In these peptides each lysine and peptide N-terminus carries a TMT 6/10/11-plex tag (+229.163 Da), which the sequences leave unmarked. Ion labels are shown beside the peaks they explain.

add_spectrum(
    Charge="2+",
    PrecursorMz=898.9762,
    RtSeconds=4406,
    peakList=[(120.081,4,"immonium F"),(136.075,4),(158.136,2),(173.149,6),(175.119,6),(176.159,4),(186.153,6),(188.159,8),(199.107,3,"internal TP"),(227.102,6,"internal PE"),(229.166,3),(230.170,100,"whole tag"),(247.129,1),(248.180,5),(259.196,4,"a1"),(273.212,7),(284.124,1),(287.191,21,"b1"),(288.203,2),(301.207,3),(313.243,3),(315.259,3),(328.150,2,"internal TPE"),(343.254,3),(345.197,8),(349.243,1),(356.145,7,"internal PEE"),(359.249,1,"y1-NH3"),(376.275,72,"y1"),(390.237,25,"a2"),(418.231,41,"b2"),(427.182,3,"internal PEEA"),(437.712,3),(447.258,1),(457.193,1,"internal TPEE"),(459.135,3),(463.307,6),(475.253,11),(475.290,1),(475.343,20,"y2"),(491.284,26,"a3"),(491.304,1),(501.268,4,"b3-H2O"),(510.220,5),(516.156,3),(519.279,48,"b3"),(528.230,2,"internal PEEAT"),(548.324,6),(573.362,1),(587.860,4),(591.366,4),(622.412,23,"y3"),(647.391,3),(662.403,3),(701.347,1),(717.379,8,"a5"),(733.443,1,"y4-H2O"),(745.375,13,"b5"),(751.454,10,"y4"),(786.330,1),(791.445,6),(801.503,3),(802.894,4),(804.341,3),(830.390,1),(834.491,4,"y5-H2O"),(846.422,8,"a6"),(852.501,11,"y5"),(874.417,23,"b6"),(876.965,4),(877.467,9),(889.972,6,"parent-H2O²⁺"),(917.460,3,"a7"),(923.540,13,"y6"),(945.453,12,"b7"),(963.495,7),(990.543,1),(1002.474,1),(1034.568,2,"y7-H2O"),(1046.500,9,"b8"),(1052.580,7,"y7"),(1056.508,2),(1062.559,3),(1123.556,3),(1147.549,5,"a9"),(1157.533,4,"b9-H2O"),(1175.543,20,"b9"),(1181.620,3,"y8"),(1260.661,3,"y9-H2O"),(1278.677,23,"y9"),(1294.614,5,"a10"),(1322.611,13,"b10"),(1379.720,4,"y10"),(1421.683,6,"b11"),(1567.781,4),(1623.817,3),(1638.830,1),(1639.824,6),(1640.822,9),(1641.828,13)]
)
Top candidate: GMTPEEATEFVK
How sure: 0.99
Modified residues: only the fixed ones; Molecular formula: C74[13C]8H131N15[15N]2O25S; Monoisotopic mass: 1795.9432 Da; Precursor mass error: -3.0 ppm; Explained intensity: 74%; Bond coverage: 11 of 11; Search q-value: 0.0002; Source protein: SD19268p (Dmel\CG8778, A1Z934); Neutral mass: 1795.938 Da

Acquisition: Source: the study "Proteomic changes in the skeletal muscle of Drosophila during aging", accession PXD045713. The specimen is from Drosophila melanogaster. Recorded for this sample: run type: fraction series; strain: w1118; material: thorax (skeletal muscle), male; mixed conditions: age 1 week and 8 weeks; fraction: 10. The digest was prepared with trypsin. Spectra from Orbitrap Fusion, fragmentation method HCD.